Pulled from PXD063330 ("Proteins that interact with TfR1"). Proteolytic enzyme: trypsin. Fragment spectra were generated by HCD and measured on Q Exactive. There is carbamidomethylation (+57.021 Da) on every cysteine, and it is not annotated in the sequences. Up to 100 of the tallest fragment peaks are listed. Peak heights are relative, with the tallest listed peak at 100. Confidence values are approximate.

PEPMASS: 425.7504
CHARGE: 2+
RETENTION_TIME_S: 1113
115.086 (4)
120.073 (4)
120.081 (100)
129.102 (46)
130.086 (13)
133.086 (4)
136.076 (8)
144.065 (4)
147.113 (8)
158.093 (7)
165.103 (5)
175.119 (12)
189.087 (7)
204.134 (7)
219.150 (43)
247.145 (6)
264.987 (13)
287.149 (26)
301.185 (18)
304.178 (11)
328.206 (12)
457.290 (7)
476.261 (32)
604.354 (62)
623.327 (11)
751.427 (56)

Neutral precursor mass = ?
It is 849.486 Da, since (m/z − 1.00728) × 2 gives that value.

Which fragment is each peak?
* 147.11 = y1 +K
* 204.13 = y2 +G
* 301.19 = y3 +P
* 457.29 = y4 +R
* 604.35 = y5 +F
* 751.43 = y6 +F
* 247.15 = b2 +VF
* 129.10 = y1-H2O
* 130.09 = y1-NH3
* 219.15 = a2
* 304.18 = int FR
* 120.08 = imm(F)

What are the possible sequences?
VFFRPGK - almost certain, 99%

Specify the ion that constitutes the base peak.
You are looking at imm(F) at m/z 120.081, which corresponds to the immonium ion of phenylalanine.